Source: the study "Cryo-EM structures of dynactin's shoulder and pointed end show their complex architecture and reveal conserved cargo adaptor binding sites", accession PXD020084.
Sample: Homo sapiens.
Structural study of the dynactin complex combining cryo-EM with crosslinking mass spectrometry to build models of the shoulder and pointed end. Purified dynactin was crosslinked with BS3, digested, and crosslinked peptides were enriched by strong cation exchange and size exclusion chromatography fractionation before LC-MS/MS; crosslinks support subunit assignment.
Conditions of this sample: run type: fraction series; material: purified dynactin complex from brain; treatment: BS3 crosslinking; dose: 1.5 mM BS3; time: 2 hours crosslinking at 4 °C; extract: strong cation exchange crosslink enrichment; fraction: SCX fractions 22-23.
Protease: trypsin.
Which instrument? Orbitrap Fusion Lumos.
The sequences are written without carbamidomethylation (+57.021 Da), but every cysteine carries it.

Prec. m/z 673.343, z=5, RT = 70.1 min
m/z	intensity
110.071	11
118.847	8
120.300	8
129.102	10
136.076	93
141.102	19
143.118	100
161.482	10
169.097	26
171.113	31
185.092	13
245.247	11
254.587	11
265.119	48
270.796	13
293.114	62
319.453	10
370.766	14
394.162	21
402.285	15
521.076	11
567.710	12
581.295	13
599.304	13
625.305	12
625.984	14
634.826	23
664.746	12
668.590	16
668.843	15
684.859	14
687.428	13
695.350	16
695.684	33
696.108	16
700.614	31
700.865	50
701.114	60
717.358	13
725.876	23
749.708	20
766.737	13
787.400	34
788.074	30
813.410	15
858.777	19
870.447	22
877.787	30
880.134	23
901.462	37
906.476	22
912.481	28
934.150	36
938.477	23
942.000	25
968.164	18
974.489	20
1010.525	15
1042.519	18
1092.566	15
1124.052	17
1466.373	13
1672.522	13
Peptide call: GIYETPAGTILYHAHLDIEAFTM[+15.9949]DREVRK
Estimated confidence: 99%
Mods: oxidation on M23
Monoisotopic mass: 3361.6765 Da
Matched intensity: 46%
Cleavages seen: 14 of 28
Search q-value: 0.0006
Stretches of unproven order: G1-I2, E4-P6, T9-I10, H13-A14, H15-L16, D17-E19, F21-D24, R25-E26, V27-K29
Fragment annotation: 402.29 is y3; 687.43 is y5; 599.30 is y9++; 634.83 is y10++; 813.41 is y13++; 938.48 is y15++; 625.98 is y15+++; 1042.52 is y17++; 695.35 is y17+++; 1124.05 is y18++; 749.71 is y18+++; 787.40 is y19+++; 858.78 is y21+++; 877.79 is y22+++; 901.46 is y23+++; 1010.53 is y26+++; 171.11 is b2; 129.10 is y1-H2O; 906.48 is y15-CH4SO++; 974.49 is b18-H2O++; 143.12 is a2; 394.16 is internal-YET; 110.07 is H immonium; 136.08 is Y immonium; 695.68 is y17+++ isotope